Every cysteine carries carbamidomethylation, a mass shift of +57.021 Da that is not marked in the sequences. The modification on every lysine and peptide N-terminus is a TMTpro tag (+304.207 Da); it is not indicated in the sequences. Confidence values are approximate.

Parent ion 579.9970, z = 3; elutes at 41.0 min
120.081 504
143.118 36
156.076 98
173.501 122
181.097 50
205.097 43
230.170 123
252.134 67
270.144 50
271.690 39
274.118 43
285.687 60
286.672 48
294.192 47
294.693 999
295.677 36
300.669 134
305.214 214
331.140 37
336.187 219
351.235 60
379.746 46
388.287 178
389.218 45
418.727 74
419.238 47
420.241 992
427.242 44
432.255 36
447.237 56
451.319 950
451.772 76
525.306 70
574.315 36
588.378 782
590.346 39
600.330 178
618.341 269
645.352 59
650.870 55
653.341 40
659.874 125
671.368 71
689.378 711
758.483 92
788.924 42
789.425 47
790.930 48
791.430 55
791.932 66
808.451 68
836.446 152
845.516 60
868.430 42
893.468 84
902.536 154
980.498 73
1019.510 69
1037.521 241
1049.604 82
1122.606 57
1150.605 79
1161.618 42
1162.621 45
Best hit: DPTAFGSGIHK - 0.99
Mods: only the fixed ones; Chemical formula: C66[13C]14H126N16[15N]4O22; Monoisotopic mass: 1736.9707 Da; Cleavages seen: 9 of 10
Ions assigned: y1 +K at 451.319, y2 +H at 588.378, y2 2+ at 294.693, y3 2+ +I at 351.235, y4 +G at 758.483, y4 2+ at 379.746, y5 +S at 845.516, y6 +G at 902.536, y6 2+ at 451.772, y7 +F at 1049.604, y7 2+ at 525.306, y10 2+ +PTA at 659.874, b1 +D at 420.241, b3 +PT at 618.341, b4 +A at 689.378, b5 +F at 836.446, b6 +G at 893.468, b7 +S at 980.498, b8 +G at 1037.521, b9 +I at 1150.605, y10-H2O 2+ at 650.870, b3-H2O at 600.330, b4-H2O at 671.368, b8-H2O at 1019.510, a3 at 590.346, a5 at 808.451, a9 at 1122.606, internal-FG at 205.097, internal-PTA-H2O at 252.134, internal-PTA at 270.144, Imm-F at 120.081, tag ion at 305.214

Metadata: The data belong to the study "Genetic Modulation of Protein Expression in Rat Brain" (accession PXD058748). The biological material was derived from Rattus norvegicus. Conditions of this sample: material: whole brain. The peptides come from proteins digested with trypsin. Instrument and fragmentation method: Orbitrap Fusion, HCD.